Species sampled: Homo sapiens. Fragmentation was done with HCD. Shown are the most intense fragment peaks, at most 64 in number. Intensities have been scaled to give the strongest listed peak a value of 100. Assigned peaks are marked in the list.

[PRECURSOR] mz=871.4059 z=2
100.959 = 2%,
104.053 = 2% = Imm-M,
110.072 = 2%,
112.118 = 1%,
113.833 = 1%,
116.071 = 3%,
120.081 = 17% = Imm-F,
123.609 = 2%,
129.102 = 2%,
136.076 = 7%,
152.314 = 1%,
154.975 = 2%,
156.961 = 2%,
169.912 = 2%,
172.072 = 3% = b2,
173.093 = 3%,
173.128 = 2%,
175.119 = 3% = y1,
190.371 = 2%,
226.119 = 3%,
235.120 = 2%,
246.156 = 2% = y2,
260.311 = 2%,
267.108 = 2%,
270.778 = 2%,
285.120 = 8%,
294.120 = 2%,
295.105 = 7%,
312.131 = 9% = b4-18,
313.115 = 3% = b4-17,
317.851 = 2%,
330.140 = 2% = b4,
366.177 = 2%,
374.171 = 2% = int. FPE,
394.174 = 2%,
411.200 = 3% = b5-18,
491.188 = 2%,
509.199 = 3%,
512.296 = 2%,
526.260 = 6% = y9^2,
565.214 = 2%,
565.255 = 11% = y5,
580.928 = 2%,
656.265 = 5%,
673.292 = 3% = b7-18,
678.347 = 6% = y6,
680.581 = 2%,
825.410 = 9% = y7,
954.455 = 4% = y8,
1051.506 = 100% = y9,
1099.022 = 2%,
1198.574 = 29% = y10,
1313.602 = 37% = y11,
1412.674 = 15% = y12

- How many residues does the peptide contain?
  A total of 16 residues.

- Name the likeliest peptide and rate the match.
  #1 GNGTVDFPEFLGMMAR (0.99)